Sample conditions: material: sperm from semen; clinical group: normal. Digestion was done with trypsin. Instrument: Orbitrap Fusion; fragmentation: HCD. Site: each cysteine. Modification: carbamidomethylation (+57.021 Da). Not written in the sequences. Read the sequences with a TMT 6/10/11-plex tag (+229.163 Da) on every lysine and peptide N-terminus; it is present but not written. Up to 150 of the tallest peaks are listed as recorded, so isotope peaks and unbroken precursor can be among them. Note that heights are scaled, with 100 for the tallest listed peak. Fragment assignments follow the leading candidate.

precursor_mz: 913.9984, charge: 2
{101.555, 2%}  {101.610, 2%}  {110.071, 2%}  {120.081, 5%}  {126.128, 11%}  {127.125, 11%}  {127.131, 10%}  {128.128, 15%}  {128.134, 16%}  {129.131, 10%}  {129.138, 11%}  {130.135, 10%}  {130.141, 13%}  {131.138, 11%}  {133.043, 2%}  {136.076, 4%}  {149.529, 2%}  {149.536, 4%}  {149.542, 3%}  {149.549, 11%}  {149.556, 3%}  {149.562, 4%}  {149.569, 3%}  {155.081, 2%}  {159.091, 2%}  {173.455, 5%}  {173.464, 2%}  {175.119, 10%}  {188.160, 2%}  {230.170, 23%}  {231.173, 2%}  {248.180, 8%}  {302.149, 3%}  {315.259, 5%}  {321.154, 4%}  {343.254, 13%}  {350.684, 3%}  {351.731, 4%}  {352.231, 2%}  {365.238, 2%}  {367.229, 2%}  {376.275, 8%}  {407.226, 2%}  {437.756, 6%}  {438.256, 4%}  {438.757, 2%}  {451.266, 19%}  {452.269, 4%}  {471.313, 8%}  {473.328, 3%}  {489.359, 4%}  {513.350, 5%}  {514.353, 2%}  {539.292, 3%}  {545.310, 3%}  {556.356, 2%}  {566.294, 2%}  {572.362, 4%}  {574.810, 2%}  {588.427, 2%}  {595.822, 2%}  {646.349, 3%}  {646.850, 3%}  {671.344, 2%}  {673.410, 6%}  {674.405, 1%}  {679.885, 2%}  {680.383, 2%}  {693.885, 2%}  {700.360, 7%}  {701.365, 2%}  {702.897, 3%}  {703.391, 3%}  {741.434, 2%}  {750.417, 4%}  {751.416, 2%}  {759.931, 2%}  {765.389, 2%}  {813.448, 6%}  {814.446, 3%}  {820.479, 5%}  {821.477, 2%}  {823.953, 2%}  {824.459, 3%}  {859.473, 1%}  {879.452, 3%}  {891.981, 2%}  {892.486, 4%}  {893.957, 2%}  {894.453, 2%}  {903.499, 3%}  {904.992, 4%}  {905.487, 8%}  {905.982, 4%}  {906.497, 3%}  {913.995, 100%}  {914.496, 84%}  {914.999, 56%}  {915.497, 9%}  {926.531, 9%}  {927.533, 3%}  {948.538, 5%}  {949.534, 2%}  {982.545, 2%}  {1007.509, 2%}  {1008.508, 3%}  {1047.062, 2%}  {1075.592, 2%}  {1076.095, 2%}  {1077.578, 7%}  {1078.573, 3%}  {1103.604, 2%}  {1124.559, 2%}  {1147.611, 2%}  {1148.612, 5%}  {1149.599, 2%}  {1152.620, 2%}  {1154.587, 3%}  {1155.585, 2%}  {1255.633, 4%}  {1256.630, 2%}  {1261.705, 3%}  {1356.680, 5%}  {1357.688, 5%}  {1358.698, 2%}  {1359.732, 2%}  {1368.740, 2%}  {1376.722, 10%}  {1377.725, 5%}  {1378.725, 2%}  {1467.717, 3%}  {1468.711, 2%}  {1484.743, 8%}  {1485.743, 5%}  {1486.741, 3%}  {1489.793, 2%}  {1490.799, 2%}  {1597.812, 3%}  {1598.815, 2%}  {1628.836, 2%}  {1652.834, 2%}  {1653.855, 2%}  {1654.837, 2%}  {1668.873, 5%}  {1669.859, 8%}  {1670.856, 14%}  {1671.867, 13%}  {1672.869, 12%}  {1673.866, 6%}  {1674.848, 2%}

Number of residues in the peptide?
A total of 13 residues.

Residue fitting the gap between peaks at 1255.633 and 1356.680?
Between the peaks lies a gap of 101.047, matching threonine (T), for which the residue mass is 101.048.

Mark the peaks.
* 175.119 = y1
* 451.266 = y3
* 566.294 = y4
* 750.417 = y6
* 879.452 = y7
* 1007.509 = y8
* 1154.587 = y9
* 1255.633 = y10
* 1356.680 = y11
* 1484.743 = y12
* 343.254 = b1
* 471.313 = b2
* 572.362 = b3
* 673.410 = b4
* 820.479 = b5
* 948.538 = b6
* 1077.578 = b7
* 1148.612 = b8
* 1261.705 = b9
* 1376.722 = b10
* 1489.793 = b11
* 321.154 = y2-NH3
* 1467.717 = y12-NH3
* 315.259 = a1
* 904.992 = precursor-H2O++
* 905.487 = precursor-NH3++
* 913.995 = precursor++
* 120.081 = immonium F
* 136.076 = immonium Y
* 230.170 = cleaved tag
* 126.128 = reporter ion
* 127.125 = reporter ion
* 127.131 = reporter ion
* 128.128 = reporter ion
* 128.134 = reporter ion
* 129.131 = reporter ion
* 129.138 = reporter ion
* 130.135 = reporter ion
* 130.141 = reporter ion
* 131.138 = reporter ion
* 231.173 = cleaved tag 13C
* 452.269 = y3 13C
* 751.416 = y6 13C
* 821.477 = b5 13C
* 905.982 = precursor-NH3++ 13C
* 914.496 = precursor++ 13C
* 914.999 = precursor++ 13C2
* 915.497 = precursor++ 13C3
* 949.534 = b6 13C
* 1008.508 = y8 13C
* 1078.573 = b7 13C
* 1155.585 = y9 13C
* 1256.630 = y10 13C
* 1357.688 = y11 13C
* 1358.698 = y11 13C2
* 1377.725 = b10 13C
* 1378.725 = b10 13C2
* 1468.711 = y12-NH3 13C
* 1485.743 = y12 13C
* 1486.741 = y12 13C2
* 1490.799 = b11 13C

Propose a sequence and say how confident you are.
1. LQTTFQEALDLYR (confidence 0.99)

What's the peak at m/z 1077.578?
Peak at m/z 1077.578, assigned b7: the first 7 residues (LQTTFQE), charge 1+.

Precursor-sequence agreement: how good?
Theory gives m/z 913.9961; the error is then +2.5 ppm.